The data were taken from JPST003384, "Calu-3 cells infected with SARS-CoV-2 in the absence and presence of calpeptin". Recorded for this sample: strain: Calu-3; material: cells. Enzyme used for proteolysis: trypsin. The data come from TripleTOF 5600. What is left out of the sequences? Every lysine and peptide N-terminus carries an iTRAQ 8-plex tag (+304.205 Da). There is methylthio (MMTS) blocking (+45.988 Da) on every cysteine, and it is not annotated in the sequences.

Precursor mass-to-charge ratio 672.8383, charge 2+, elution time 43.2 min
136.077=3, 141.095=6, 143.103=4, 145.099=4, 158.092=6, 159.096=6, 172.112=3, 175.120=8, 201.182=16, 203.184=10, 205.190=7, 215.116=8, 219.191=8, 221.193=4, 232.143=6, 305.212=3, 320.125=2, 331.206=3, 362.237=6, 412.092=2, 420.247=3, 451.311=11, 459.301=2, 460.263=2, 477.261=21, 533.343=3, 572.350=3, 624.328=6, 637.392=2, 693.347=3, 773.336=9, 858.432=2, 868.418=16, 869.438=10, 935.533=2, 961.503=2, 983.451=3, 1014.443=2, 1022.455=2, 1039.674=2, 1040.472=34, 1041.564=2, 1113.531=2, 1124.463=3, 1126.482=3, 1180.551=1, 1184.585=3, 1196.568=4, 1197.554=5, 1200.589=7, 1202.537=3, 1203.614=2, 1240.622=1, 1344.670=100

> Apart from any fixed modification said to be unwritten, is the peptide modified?
No, none.

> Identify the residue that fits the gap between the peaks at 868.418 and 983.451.
They sit 115.033 apart, and that matches aspartate (D) (residue mass 115.027).

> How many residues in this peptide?
A total of 9 residues.

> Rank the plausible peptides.
- GDFCIQVGR - almost certain

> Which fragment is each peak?
ion	m/z
y1-NH3	158.09
y1	175.12
y2-NH3	215.12
y2	232.14
intact tag	305.21
y3	331.21
b1	362.24
b2	477.26
y5	572.35
b3	624.33
b4	773.34
y7	868.42
y8	983.45
b7	1113.53
precursor	1344.67

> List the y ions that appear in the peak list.
y1, y2, y3, y5, y7 and y8.

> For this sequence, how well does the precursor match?
Against the calculated m/z of 672.8389, the error is -0.9 ppm.

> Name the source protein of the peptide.
Putative nucleoside diphosphate kinase (NME2P1, O60361), residues 91 to 99 (not unique: other genes encoding it, 2).

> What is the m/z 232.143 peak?
Ion y2 is the peak at m/z 232.143: the last 2 residues (GR), charge 1+.